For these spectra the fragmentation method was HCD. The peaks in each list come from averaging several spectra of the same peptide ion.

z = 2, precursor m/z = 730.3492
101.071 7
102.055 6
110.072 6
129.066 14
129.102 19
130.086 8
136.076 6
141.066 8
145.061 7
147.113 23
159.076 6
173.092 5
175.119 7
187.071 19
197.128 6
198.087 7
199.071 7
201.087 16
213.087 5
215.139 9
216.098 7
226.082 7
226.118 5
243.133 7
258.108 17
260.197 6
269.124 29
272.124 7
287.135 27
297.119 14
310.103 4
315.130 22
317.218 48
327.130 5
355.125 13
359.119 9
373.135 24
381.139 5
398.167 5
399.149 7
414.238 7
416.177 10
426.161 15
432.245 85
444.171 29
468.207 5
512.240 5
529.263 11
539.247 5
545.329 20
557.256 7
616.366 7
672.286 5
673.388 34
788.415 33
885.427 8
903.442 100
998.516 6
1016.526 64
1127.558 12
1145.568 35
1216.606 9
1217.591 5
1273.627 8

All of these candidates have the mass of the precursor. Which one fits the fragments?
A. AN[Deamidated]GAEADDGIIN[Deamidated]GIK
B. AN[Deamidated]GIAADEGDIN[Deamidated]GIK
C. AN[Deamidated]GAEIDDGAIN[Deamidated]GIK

The peptide is AN[Deamidated]GAEIDDGAIN[Deamidated]GIK (C).

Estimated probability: 99%
Fragment assignments: 101.071 = int(GA-CO); 102.055 = imm(E); 129.066 = int(GA); 129.102 = y1-H2O; 130.086 = y1-NH3; 147.113 = y1; 159.076 = a2; 173.092 = int(AE-CO); 187.071 = b2; 201.087 = int(AE); 215.139 = int(EI-CO); 216.098 = a3; 226.082 = b3-H2O; 243.133 = int(EI); 258.108 = int(GAE); 260.197 = y2; 287.135 = a4; 297.119 = b4-H2O; 315.130 = b4; 317.218 = y3; 359.119 = int(DDGA); 373.135 = int(N[Deamidated]GAE); 414.238 = y4-H2O; 416.177 = a5; 426.161 = b5-H2O; 432.245 = y4; 444.171 = b5; 529.263 = a6; 539.247 = b6-H2O; 545.329 = y5; 557.256 = b6; 616.366 = y6; 672.286 = b7; 673.388 = y7; 788.415 = y8; 885.427 = y9-H2O; 903.442 = y9; 998.516 = y10-H2O; 1016.526 = y10; 1127.558 = y11-H2O; 1145.568 = y11; 1216.606 = y12; 1217.591 = y12 M+1; 1273.627 = y13